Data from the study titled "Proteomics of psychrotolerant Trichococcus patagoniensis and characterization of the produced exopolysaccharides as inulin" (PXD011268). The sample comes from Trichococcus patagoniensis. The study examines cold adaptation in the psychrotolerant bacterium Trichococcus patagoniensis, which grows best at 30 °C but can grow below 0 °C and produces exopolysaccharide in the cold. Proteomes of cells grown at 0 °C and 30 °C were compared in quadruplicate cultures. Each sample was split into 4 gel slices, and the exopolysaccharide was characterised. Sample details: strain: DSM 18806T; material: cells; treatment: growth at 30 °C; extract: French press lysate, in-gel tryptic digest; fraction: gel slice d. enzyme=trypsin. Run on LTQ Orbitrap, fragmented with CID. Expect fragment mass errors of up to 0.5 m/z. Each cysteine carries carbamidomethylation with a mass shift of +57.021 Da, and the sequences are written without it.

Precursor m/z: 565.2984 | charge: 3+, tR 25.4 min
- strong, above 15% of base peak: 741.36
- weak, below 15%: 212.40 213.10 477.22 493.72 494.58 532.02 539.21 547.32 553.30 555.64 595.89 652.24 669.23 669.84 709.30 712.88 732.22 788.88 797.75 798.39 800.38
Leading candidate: VIGSFCGGNVM(ox)LKPAK, 90%
Calculated monoisotopic mass: 1692.8691 Da
Mass error: +2.5 ppm
Cleavages seen: 5 of 15
From protein: Small ribosomal subunit protein uS5 (rpsE, A0A2T5IP79)
Location: 85-100
Peak annotations:
213.10 b2
595.89 y11(2+)
669.23 y12(2+)
712.88 y13(2+)
732.22 y14-H2O(2+)
741.36 y14(2+)
797.75 y15(2+)